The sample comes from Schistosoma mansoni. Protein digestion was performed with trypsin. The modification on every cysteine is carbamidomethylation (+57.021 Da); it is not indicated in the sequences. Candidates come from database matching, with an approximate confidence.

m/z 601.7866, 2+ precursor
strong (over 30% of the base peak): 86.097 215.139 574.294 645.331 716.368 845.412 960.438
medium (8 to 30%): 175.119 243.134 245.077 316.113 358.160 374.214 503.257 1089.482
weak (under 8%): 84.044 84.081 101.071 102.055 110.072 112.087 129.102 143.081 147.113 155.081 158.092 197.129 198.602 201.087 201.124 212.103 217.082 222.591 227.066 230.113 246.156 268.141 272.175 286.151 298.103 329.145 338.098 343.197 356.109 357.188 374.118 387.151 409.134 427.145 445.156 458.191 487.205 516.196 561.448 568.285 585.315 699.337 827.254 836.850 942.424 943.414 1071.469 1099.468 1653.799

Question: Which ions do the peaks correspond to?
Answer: 84.04 immonium E-H2O, 86.10 immonium L/I, 101.07 immonium Q, 102.06 immonium E, 112.09 immonium R-NH3, 143.08 internal AA, 158.09 y1-NH3+, 175.12 y1+, 201.09 internal EA, 215.14 a2+, 217.08 internal ED-CO, 227.07 internal ED-H2O, 243.13 b2+, 245.08 internal ED, 246.16 y2+, 298.10 internal DEA-H2O, 316.11 internal DEA, 329.15 internal AEQ, 356.11 internal EDE-H2O, 357.19 y3-NH3+, 358.16 b3+, 374.12 internal EDE, 374.21 y3+, 387.15 internal DEAA, 445.16 internal EDEA, 487.21 b4+, 503.26 y4+, 574.29 y5+, 645.33 y6+, 699.34 y7-NH3+, 716.37 y7+, 845.41 y8+, 942.42 y9-H2O+, 943.41 y9-NH3+, 960.44 y9+, 1071.47 y10-H2O+, 1089.48 y10+

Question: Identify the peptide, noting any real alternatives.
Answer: IEDEAAAEQAR
Assignment confidence: confident
Other contenders: none in contention